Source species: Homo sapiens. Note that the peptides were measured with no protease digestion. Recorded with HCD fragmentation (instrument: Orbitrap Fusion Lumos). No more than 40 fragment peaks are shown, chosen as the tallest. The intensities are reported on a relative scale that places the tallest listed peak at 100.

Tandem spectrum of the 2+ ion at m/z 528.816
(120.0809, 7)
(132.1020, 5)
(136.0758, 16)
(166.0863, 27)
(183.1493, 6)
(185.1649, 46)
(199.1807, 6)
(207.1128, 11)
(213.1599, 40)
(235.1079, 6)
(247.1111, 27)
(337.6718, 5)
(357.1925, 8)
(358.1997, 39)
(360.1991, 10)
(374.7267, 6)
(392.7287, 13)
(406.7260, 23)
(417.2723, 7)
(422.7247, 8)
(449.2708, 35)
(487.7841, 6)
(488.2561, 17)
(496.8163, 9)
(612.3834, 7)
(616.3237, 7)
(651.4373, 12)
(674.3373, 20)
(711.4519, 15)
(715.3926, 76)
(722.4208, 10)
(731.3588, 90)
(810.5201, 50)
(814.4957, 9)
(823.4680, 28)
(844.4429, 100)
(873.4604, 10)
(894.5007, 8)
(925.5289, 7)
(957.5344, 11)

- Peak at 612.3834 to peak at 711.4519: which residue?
  The spacing comes out at 99.0685. That corresponds to valine (V), residue mass 99.0684.

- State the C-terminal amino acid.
  The residue is leucine or isoleucine (L/I).

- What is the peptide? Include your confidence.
  VM[+15.9949]VVRNPII - very high, 99%

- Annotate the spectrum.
  715.39: b6; 810.52: y7; 358.20: b6^2; 247.11: b2; 406.73: b7^2; 711.45: y6; 496.82: precursor-CH4SO^2; 925.53: b8; 612.38: y5; 132.10: y1
Probable co-eluting peptide: VLLGWQANR (2+, m/z 528.80): 213.16: b2; 360.20: y3; 488.26: y4; 674.34: y5; 731.36: y6; 844.44: y7